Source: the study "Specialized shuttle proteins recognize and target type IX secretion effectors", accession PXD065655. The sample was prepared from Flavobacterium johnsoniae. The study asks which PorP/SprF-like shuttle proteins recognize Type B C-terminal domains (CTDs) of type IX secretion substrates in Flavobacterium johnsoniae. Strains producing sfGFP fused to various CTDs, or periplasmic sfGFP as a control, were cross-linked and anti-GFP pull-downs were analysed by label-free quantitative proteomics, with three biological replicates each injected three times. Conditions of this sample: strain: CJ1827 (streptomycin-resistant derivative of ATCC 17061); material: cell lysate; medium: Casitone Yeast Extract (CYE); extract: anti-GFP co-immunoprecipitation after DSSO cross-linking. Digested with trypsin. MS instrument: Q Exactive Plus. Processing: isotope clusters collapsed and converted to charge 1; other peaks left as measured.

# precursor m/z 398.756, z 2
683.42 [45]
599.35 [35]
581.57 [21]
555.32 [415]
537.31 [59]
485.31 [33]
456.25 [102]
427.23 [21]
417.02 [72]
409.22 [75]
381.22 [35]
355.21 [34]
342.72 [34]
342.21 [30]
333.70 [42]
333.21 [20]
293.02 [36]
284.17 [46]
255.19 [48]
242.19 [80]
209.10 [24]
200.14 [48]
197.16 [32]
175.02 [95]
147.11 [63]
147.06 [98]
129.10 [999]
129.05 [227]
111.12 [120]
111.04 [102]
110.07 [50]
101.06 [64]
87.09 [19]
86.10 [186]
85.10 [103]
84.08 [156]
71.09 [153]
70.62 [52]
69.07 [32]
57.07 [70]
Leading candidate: LKVTAHK
Confidence in the match: 99%
Modified residues: none
Formula: C36H65N11O9
Bond coverage: 6 of 6
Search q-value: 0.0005
Protein match: Large ribosomal subunit protein uL15 (rplO, A5FN02)
Position in protein: 125-131
Organism: Flavobacterium johnsoniae
Observed mass: 795.497 Da
Order not fixed by the main ion series: none
What each peak is:
mz,ion
129.10,y1-H2O
555.32,y5
86.10,imm(L/I)
84.08,imm(K-NH3)
456.25,y4
242.19,b2
409.22,int. VTAH
147.11,y1
537.31,y5-H2O
110.07,imm(H)
284.17,y2
683.42,y6
333.70,y6-NH3++
355.21,y3
342.21,y6++
333.21,y6-H2O++